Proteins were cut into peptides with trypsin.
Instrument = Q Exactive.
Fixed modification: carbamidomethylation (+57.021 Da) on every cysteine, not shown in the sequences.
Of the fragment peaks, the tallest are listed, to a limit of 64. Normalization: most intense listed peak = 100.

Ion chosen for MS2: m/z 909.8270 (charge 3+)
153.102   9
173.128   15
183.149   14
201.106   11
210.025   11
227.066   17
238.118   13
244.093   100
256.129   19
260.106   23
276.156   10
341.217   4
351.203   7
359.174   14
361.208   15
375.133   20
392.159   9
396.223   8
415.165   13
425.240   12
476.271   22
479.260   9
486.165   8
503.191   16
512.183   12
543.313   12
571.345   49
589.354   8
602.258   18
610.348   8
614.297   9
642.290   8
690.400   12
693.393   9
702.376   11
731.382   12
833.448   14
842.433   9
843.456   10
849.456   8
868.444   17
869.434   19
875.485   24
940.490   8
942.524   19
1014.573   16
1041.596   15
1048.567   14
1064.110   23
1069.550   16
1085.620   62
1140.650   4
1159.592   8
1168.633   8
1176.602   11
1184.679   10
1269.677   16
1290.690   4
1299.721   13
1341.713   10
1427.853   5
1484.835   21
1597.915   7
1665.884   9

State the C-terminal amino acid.
K, lysine.

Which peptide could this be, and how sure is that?
  DQMQVVAGSLTLGKDVPIGQTITVEK [99%]

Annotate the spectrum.
y2	276.156
y4	476.271
y5	589.354
y6	690.400
y8	875.485
y10	1085.620
y10^2	543.313
y11	1184.679
y12	1299.721
y14	1484.835
y15	1597.915
b2	244.093
b3	375.133
b4	503.191
b5	602.258
y5-18	571.345
b2-17	227.066
b4-17	486.165
internal QM	260.106
internal MQV	359.174
internal PIGQ	396.223
internal DVPI	425.240